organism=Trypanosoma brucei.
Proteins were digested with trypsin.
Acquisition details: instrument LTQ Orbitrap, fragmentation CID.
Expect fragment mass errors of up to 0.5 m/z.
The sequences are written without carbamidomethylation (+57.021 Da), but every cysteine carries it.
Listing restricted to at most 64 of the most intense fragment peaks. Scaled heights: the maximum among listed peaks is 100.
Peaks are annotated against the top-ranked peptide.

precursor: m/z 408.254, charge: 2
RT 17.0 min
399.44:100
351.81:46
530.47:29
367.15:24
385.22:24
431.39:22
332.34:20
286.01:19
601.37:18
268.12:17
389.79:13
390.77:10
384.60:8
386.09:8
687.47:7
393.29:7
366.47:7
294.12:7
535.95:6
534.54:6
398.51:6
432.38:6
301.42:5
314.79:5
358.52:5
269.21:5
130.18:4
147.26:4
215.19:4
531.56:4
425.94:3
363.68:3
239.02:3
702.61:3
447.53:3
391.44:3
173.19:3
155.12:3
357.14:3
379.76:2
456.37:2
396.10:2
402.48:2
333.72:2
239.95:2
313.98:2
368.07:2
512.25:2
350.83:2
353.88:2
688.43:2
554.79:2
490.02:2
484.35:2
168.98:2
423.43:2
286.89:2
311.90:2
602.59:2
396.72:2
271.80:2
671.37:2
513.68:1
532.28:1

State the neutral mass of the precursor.
M = (m/z − 1.00728) × 2 = 814.493 Da.

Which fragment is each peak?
{"y(1)-NH3": 130.18, "y(1)": 147.26, "b(2)": 215.19, "b(3)-H2O": 268.12, "b(3)": 286.01, "y(3)": 332.34, "y(7)^2": 351.81, "b(4)-H2O": 367.15, "b(4)-H2O M+1": 368.07, "b(4)": 385.22, "b(4) M+1": 386.09, "parent-H2O^2": 399.44, "y(4)": 431.39, "y(4) M+1": 432.38, "y(5)": 530.47, "y(5) M+1": 531.56, "y(6)": 601.37, "y(7)": 702.61}

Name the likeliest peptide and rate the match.
[Acetyl]-ATAVVGKK (confidence 98%)

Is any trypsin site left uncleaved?
1 in total, after K7.